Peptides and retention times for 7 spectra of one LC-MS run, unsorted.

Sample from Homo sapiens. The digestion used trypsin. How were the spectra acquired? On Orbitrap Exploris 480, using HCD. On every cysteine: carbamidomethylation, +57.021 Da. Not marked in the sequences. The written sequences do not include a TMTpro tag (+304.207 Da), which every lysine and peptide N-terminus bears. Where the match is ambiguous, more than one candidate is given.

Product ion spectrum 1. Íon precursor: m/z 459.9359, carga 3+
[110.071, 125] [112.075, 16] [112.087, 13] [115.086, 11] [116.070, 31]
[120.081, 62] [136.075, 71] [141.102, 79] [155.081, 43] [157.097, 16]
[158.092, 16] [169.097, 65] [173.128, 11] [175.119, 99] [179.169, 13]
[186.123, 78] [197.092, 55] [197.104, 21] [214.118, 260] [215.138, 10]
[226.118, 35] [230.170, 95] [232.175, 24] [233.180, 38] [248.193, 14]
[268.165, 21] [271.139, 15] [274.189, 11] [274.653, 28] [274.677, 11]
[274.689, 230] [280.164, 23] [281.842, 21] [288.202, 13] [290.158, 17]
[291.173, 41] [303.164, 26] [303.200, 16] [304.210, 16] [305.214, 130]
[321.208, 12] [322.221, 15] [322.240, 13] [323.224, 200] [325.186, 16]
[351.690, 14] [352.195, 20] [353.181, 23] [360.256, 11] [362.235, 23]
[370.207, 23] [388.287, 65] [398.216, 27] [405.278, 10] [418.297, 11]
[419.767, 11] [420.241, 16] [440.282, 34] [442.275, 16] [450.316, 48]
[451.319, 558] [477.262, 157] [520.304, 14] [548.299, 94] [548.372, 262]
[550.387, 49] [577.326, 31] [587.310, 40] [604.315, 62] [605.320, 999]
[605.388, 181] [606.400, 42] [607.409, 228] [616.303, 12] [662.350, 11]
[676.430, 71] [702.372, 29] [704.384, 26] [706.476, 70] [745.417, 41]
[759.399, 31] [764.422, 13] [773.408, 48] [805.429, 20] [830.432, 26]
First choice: GDAGPAGPK
Conf.: 0.99
Fragment annotation:
141.10  int(PA-28)
155.08  int(GP)
169.10  int(PA)
226.12  int(AGP)
274.69  y2^2
303.20  y3^2
305.21  tag ion
362.24  b1
451.32  y1
477.26  b2
520.30  a3
548.30  b3
548.37  y2
577.33  a4
587.31  b4-18
605.32  b4
605.39  y3
676.43  y4
702.37  b5
745.42  a6
773.41  b6
830.43  b7
Recorded at 35.0 min

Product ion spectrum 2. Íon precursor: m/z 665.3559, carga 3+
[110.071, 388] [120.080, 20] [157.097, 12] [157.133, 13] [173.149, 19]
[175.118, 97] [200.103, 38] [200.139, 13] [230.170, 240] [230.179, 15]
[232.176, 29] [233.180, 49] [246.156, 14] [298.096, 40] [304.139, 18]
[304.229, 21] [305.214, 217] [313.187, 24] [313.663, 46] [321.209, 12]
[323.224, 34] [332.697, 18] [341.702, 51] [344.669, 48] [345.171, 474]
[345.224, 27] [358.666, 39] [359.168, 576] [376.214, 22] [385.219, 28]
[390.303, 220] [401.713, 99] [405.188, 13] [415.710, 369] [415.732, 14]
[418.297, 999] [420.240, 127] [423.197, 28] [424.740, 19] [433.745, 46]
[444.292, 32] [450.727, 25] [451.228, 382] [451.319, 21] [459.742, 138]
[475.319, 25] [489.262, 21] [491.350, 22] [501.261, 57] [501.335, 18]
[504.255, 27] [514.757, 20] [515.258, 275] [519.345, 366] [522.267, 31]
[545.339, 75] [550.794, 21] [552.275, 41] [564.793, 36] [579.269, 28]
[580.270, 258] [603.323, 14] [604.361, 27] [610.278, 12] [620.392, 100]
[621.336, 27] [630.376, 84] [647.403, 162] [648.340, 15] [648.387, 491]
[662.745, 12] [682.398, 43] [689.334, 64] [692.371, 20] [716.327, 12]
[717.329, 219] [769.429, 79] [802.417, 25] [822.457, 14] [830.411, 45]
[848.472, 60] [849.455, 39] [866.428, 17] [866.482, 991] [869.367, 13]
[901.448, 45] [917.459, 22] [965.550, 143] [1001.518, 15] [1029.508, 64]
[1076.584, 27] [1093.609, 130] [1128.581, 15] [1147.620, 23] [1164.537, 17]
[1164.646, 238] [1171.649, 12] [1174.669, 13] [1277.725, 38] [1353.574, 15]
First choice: DCHLAQVPSHTVVAR
Conf.: 0.99
Fragment annotation:
110.07  Imm-H
175.12  y1
200.10  int(AQ)
246.16  y2
298.10  int(CH)
305.21  tag ion
313.19  int(LAQ)
332.70  y6-18^2
341.70  y6^2
345.22  y3
359.17  b3^2
376.21  y7-18^2
385.22  y7^2
415.71  b4^2
420.24  b1
423.20  int(PSHT)
424.74  y8-18^2
433.75  y8^2
444.29  y4
451.23  b5^2
515.26  b6^2
522.27  int(PSHTV)
545.34  y5
552.28  a2
564.79  b7^2
580.27  b2
621.34  int(PSHTVV)
682.40  y6
689.33  a3
717.33  b3
769.43  y7
802.42  a4
830.41  b4
848.47  y8-18
849.46  y8-17
866.48  y8
901.45  b5
965.55  y9
1001.52  a6
1029.51  b6
1076.58  y10-17
1093.61  y10
1128.58  b7
1147.62  y11-17
1164.65  y11
1277.73  y12
Recorded at 38.1 min

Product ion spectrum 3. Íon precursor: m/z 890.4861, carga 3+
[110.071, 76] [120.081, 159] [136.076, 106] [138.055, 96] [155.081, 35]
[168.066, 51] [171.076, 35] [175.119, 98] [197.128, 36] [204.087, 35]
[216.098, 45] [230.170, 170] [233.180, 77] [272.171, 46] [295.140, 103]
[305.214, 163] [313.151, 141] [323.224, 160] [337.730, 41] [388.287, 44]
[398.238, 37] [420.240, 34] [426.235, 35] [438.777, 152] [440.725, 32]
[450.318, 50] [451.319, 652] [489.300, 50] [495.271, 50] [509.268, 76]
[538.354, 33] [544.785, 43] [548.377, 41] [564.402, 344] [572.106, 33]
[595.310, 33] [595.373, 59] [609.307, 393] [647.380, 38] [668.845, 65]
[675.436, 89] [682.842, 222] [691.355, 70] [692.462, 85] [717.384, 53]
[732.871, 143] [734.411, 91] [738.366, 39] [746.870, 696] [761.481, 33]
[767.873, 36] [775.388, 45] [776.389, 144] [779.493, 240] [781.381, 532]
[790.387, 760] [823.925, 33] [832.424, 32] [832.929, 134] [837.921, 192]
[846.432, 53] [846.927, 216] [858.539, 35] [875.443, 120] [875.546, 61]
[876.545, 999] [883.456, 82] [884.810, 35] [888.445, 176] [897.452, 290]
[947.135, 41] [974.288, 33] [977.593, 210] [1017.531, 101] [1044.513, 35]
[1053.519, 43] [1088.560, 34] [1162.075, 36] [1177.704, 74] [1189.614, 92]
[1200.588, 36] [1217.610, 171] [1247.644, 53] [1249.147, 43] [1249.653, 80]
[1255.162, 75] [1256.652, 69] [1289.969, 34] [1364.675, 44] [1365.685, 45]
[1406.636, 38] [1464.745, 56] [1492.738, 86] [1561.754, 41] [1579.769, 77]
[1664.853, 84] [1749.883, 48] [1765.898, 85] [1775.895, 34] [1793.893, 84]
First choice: SRGEGPEAEFQSLTPSQIK
Conf.: 0.99
Fragment annotation:
120.08  Imm-F
155.08  int(GP)
216.10  int(QS)
295.14  int(PSQ-18)
305.21  tag ion
313.15  int(PSQ)
426.24  int(PSQI)
438.78  y5^2
451.32  y1
489.30  y6^2
509.27  b7^2
544.79  b8^2
564.40  y2
609.31  b9^2
675.44  y3-17
682.84  b10^2
692.46  y3
717.38  b4-17
734.41  b4
746.87  b11^2
761.48  y4-18
779.49  y4
781.38  b12-18^2
790.39  b12^2
837.92  b13-18^2
846.93  b13^2
858.54  y5-18
876.55  y5
884.81  p-17^3
888.45  b14-18^2
897.45  b14^2
977.59  y6
1017.53  b7
1044.51  b17-18^2
1053.52  b17^2
1088.56  b8
1177.70  y8
1189.61  a9
1200.59  b9-17
1217.61  b9
1364.68  b10
1365.69  b10 isotope
1464.75  a11
1492.74  b11
1561.75  b12-18
1579.77  b12
1765.90  a14
1775.90  b14-18
1793.89  b14
Recorded at 73.5 min

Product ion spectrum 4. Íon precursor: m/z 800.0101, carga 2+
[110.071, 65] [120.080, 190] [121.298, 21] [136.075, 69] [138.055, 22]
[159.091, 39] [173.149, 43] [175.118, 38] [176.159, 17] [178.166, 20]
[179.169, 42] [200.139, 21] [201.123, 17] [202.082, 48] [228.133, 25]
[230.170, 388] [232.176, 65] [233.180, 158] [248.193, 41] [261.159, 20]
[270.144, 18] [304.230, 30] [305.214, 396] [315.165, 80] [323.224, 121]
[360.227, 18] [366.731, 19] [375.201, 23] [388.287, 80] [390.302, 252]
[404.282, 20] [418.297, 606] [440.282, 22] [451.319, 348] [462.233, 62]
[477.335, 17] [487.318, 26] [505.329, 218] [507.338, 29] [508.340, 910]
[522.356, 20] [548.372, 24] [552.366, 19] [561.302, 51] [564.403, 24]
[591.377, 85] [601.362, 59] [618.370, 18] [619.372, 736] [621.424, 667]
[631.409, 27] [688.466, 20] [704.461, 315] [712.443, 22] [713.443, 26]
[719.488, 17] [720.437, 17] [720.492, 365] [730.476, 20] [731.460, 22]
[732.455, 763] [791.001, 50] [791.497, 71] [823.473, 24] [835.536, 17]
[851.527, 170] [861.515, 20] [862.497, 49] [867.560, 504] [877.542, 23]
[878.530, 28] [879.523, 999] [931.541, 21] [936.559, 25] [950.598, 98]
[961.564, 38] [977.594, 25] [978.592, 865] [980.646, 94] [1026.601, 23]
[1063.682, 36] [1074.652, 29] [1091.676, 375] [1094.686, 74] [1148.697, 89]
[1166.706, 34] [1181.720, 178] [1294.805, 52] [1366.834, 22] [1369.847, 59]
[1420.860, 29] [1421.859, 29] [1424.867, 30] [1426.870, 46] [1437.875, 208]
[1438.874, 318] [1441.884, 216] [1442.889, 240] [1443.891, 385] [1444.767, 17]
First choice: LSNIFVIGK
Conf.: 0.99
Fragment annotation:
120.08  Imm-F
200.14  int(NI-28)
202.08  int(SN)
228.13  int(NI)
261.16  int(IF)
305.21  tag ion
315.17  int(SNI)
360.23  int(IFV)
375.20  int(NIF)
390.30  a1
418.30  b1
451.32  y1
462.23  int(SNIF)
477.34  a2
487.32  b2-18
505.33  b2
508.34  y2
591.38  a3
601.36  b3-18
619.37  b3
621.42  y3
704.46  a4
720.49  y4
732.46  b4
791.00  p-18^2
791.50  p-17^2
851.53  a5
861.52  b5-18
862.50  b5-17
867.56  y5
879.52  b5
950.60  a6
961.56  b6-17
978.59  b6
980.65  y6
1063.68  a7
1074.65  b7-17
1091.68  b7
1094.69  y7
1148.70  b8
1181.72  y8
Recorded at 97.2 min

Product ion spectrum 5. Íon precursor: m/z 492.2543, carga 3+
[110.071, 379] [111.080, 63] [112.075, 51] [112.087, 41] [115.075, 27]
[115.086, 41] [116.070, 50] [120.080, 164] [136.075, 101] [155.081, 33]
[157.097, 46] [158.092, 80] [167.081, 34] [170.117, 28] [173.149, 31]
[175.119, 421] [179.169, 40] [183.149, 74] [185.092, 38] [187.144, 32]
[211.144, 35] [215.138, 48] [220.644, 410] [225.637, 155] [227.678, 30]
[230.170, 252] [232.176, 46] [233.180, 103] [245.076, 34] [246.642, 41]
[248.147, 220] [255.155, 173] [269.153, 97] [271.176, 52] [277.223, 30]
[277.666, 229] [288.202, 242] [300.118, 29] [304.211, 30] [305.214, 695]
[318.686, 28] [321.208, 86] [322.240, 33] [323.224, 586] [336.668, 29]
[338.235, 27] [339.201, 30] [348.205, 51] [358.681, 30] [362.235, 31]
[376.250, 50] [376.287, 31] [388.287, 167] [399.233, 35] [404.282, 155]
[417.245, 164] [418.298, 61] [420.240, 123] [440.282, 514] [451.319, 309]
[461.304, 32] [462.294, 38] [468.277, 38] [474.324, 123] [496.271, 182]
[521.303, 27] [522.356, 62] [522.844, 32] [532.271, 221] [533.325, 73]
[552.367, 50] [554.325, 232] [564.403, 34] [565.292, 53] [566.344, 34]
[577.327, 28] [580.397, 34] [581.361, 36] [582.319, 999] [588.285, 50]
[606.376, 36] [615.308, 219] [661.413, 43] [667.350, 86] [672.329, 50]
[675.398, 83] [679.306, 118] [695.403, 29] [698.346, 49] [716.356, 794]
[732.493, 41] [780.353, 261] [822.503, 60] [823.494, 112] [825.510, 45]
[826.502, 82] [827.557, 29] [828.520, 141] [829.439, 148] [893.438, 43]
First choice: NYITM(+15.99)DELR
Conf.: 0.98
Fragment annotation:
112.09  Imm-R-17
136.08  Imm-Y
158.09  y1-17
175.12  y1
271.18  y2-17
288.20  y2
305.21  tag ion
399.23  y3-18
417.25  y3
532.27  y4
554.33  a2
565.29  b2-17
582.32  b2
615.31  y5-64
679.31  y5
695.40  b3
716.36  y6-64
780.35  y6
829.44  y7-64
893.44  y7
Recorded at 43.8 min

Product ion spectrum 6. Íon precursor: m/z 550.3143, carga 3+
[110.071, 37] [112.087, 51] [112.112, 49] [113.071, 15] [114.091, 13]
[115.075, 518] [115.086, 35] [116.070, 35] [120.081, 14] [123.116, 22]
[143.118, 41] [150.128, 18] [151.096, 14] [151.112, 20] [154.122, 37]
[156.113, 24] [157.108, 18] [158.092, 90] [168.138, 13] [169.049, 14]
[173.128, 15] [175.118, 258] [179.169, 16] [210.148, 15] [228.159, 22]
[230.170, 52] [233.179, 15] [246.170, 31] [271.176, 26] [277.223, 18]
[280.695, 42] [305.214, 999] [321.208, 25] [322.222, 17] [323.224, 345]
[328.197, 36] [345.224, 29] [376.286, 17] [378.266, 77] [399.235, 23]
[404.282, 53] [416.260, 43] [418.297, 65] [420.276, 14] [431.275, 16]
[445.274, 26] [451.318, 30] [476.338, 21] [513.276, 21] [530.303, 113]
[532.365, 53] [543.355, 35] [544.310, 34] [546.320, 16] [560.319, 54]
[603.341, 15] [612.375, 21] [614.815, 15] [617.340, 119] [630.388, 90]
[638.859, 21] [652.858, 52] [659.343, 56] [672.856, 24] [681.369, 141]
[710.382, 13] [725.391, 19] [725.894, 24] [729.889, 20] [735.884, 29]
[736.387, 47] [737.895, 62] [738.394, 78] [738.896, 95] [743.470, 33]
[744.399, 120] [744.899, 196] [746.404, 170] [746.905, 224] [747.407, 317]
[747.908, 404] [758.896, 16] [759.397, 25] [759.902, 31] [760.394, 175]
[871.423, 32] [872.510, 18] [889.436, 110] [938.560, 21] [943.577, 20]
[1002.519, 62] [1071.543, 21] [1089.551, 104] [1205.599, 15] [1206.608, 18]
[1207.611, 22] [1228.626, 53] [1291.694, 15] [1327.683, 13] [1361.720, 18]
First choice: VRSLETENAGLR
Conf.: 0.99
Fragment annotation:
112.09  Imm-R-17
157.11  y1-18
158.09  y1-17
175.12  y1
271.18  y2-17
280.70  b2^2
305.21  tag ion
328.20  y3-17
345.22  y3
376.29  a1
399.24  y4-17
404.28  b1
416.26  y4
445.27  b5^2
513.28  y5-17
530.30  y5
543.36  b2-17
544.31  p-18^3
560.32  b7^2
614.82  y11-17^2
617.34  b8^2
630.39  b3-17
652.86  b9^2
659.34  y6
672.86  b10-17^2
681.37  b10^2
743.47  b4-17
760.39  y7
871.42  y8-18
872.51  b5-17
889.44  y8
1002.52  y9
1071.54  y10-18
1089.55  y10
1228.63  y11-17
1361.72  b10
Recorded at 43.9 min

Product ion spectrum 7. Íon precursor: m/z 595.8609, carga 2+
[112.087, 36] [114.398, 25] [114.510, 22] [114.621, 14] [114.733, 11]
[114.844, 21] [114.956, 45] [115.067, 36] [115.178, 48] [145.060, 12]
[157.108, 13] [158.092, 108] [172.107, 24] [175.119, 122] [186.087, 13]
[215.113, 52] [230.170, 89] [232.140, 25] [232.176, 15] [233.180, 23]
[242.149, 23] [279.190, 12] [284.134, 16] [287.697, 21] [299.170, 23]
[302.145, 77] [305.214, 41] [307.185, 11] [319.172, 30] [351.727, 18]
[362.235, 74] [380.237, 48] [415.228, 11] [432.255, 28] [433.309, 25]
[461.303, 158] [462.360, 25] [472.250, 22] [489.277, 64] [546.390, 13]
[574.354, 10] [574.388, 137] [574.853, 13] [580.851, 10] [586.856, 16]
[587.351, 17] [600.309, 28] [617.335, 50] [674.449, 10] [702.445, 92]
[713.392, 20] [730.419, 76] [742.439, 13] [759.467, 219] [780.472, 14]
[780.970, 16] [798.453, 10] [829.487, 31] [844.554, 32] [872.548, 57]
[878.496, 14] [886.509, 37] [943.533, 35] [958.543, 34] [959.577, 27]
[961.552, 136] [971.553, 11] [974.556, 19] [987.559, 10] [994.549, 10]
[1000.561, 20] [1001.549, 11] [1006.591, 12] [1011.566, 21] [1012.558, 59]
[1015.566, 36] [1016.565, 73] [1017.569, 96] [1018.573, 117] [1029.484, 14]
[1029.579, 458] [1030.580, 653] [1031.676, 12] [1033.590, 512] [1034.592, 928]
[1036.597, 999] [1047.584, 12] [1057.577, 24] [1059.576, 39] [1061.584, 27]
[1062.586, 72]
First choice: GVLQGLSGR
Conf.: 0.99
Fragment annotation:
112.09  Imm-R-17
157.11  y1-18
158.09  y1-17
175.12  y1
215.11  y2-17
232.14  y2
299.17  int(LQG)
302.15  y3-17
305.21  tag ion
319.17  y3
362.24  b1
415.23  y4-17
432.26  y4
433.31  a2
461.30  b2
472.25  y5-17
489.28  y5
546.39  a3
574.39  b3
586.86  p-18^2
587.35  p-17^2
600.31  y6-17
617.34  y6
674.45  a4
702.45  b4
713.39  y7-17
730.42  y7
742.44  b5-17
759.47  b5
829.49  y8
844.55  a6
872.55  b6
959.58  b7
Recorded at 60.6 min